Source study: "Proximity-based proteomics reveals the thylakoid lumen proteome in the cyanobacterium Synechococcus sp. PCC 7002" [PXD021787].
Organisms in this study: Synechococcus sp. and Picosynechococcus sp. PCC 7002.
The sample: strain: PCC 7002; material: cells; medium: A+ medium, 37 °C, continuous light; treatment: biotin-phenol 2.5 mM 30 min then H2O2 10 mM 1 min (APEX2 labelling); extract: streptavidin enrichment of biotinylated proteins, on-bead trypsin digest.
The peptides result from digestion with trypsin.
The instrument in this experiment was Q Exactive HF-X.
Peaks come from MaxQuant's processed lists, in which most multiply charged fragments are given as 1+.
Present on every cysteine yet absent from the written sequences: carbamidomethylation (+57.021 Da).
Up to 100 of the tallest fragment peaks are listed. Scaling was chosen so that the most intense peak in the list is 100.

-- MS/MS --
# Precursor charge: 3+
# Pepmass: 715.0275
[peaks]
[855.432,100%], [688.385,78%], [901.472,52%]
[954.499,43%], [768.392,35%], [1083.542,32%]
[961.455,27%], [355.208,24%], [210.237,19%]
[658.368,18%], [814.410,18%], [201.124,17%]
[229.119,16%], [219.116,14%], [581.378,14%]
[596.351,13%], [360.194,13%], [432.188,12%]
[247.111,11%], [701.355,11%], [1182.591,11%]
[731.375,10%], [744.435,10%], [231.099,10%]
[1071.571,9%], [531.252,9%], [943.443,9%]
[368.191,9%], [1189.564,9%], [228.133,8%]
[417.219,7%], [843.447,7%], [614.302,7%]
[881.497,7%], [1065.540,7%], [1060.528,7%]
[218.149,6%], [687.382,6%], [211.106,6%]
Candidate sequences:
* VGAGM(ox)VSITEVEVSGDLQHAK: 99%
PTMs: oxidation on M5
Molecular formula: C90H151N25O33S
Calculated mass: 2142.0627 Da
Matched intensity: 64%
Bond coverage: 12 of 20
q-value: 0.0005
Measured neutral mass: 2142.061 Da
Order not shown by the fragments: V1-A3, G4-M5, S7-I8, T9-E10, G15-D16, L17-Q18, A20-K21
Identified fragments: 218.149 is y2, 355.208 is y3, 596.351 is y5, 768.392 is y7, 855.432 is y8, 954.499 is y9, 1083.542 is y10, 1182.591 is y11, 228.133 is b3, 432.188 is b5, 531.252 is b6, 731.375 is b8, 961.455 is b10, 1060.528 is b11, 1189.564 is b12, 201.124 is y2-NH3, 1065.540 is y10-H2O, 368.191 is b5-CH4SO, 814.410 is b9-H2O, 943.443 is b10-H2O, 211.106 is int. EV-H2O, 219.116 is int. M(ox)V-CO, 229.119 is int. EV, 231.099 is int. TE, 247.111 is int. M(ox)V